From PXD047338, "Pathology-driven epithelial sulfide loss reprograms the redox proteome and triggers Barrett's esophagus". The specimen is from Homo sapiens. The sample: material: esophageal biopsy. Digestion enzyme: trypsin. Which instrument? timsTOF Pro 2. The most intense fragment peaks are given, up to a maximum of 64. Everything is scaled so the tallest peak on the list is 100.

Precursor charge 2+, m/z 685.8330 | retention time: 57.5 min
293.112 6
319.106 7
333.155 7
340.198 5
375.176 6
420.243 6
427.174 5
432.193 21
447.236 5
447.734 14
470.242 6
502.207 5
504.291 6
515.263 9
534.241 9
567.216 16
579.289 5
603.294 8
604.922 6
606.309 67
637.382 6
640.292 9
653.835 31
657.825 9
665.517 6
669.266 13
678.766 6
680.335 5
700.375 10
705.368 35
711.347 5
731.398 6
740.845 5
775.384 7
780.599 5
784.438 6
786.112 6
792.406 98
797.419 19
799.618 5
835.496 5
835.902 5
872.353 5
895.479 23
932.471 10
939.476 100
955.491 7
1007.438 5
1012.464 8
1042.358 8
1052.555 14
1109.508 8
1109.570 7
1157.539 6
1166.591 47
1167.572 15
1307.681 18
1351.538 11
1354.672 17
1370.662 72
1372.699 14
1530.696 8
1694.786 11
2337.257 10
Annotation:
y4	420.243
y6 +GE	606.309
y7 +V	705.368
y8 +S	792.406
y9 +F	939.476
y9++	470.242
y10 +L	1052.555
y11 +G	1109.570
y12 +G	1166.591
b4	319.106
b5 +L	432.193
y8-NH3	775.384
p-CH4SO++	653.835
p	1370.662
First choice: GM[Oxidation]GGLFSVGETTAK [0.99]
Mods: oxidation on M2
Chemical formula: C58H95N15O21S
Calculated mass: 1369.6548 Da
Precursor error: -2.4 ppm
Share of listed intensity explained: 55%